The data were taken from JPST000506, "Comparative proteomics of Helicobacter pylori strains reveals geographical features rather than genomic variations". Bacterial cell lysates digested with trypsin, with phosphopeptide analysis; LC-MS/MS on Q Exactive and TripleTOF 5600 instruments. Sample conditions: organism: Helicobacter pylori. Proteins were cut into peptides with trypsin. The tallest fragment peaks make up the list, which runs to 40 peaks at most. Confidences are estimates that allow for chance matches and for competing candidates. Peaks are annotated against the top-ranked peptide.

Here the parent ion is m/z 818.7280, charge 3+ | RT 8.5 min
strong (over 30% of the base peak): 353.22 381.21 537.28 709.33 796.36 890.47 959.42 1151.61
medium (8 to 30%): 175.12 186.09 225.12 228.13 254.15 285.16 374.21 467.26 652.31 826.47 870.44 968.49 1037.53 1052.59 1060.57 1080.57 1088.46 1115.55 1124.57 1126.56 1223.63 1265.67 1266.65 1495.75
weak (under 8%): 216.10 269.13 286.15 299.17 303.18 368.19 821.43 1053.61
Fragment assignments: 175.12 -> y1+, 186.09 -> int(AN), 216.10 -> int(NT), 225.12 -> b2+, 254.15 -> a3+, 286.15 -> y2-NH3+, 299.17 -> int(IAN), 303.18 -> y2+, 353.22 -> a4+, 374.21 -> y3+, 381.21 -> b4+, 537.28 -> y4+, 652.31 -> y5+, 709.33 -> y6+, 796.36 -> y7+, 870.44 -> b8+, 959.42 -> y8+, 1088.46 -> y9+, 1151.61 -> b11+, 1265.67 -> b12+, 1495.75 -> b14+
Putative peptide: [Gln->pyro-Glu]-QLGVFGERPIANTEYSGDYAQR (prob. 0.99)
Calculated mass: 2453.1612 Da
Precursor mass error: +0.4 ppm
Backbone bonds with an ion: 14 of 21
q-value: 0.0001
From protein: DNA-directed RNA polymerase subunit alpha (rpoA, P56001)
Location: 230-251
Taxon: Helicobacter pylori
Observed mass: 2453.162 Da
Residues the ladder does not order: Q1-L2, G3-V4, F5-R8, P9-A11